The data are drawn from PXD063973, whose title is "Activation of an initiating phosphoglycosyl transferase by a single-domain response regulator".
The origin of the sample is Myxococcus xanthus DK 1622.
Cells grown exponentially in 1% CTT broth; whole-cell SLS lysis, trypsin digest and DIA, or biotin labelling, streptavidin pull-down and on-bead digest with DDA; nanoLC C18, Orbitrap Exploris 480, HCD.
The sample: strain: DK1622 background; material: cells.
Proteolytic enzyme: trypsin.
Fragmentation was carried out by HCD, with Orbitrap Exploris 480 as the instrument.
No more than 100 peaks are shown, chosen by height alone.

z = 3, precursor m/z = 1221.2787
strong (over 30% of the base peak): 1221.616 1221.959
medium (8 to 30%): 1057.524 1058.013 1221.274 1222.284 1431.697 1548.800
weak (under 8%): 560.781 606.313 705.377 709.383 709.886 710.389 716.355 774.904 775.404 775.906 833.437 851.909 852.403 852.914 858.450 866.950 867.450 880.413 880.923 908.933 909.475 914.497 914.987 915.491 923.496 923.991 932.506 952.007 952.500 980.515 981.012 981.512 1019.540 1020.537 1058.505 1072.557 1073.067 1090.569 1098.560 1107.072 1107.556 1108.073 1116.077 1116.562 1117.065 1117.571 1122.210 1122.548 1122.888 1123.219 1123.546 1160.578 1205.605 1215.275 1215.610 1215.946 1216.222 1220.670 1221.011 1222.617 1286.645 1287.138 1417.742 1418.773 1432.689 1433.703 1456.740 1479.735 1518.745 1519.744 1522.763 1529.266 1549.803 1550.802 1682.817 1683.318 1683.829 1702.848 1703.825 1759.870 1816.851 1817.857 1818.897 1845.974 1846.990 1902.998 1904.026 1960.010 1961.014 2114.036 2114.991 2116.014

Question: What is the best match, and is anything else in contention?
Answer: ALLPSHMRPTELAMPSLGGPSSPEDASVQVESTAAK - confident

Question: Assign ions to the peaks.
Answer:
- 606.313: y(6)
- 705.377: y(7) +V
- 833.437: y(8) +Q
- 932.506: y(9) +V
- 1019.540: y(10) +S
- 1090.569: y(11) +A
- 1205.605: y(12) +D
- 1431.697: y(14) +PE
- 716.355: y(14)++
- 1518.745: y(15) +S
- 1702.848: y(17) +PS
- 851.909: y(17)++
- 1759.870: y(18) +G
- 880.413: y(18)++
- 1816.851: y(19) +G
- 908.933: y(19)++
- 2114.036: y(22) +PSL
- 1057.524: y(22)++
- 1456.740: y(29)++
- 1682.817: y(33)++
- 1122.210: y(33)+++
- 1417.742: b(13)
- 709.383: b(13)++
- 1548.800: b(14) +M
- 774.904: b(14)++
- 866.950: b(16)++ +PS
- 1845.974: b(17) +L
- 923.496: b(17)++
- 1902.998: b(18) +G
- 952.007: b(18)++
- 1960.010: b(19) +G
- 980.515: b(19)++
- 1072.557: b(21)++ +PS
- 1116.077: b(22)++ +S
- 1286.645: b(25)++ +PED
- 914.497: y(9)-H2O
- 858.450: b(16)-NH3++
- 914.987: b(17)-NH3++
- 1107.072: b(22)-H2O++
- 1107.556: b(22)-NH3++
- 1215.275: prec-H2O+++
- 1215.610: prec-NH3+++
- 1221.274: prec+++
- 709.886: b(13)++ M+1
- 710.389: b(13)++ M+2
- 775.404: b(14)++ M+1
- 775.906: b(14)++ M+2
- 852.403: y(17)++ M+1
- 867.450: b(16)++ M+1
- 880.923: y(18)++ M+1
- 915.491: b(17)-NH3++ M+1
- 923.991: b(17)++ M+1
- 952.500: b(18)++ M+1
- 981.012: b(19)++ M+1
- 981.512: b(19)++ M+2
- 1020.537: y(10) M+1
- 1073.067: b(21)++ M+1
- 1122.548: y(33)+++ M+1
- 1122.888: y(33)+++ M+2
- 1123.219: y(33)+++ M+3
- 1215.946: prec-NH3+++ M+1
- 1287.138: b(25)++ M+1
- 1432.689: y(14) M+1
- 1433.703: y(14) M+2
- 1519.744: y(15) M+1
- 1549.803: b(14) M+1
- 1550.802: b(14) M+2
- 1683.318: y(33)++ M+1
- 1683.829: y(33)++ M+2
- 1817.857: y(19) M+1
- 1846.990: b(17) M+1
- 1961.014: b(19) M+1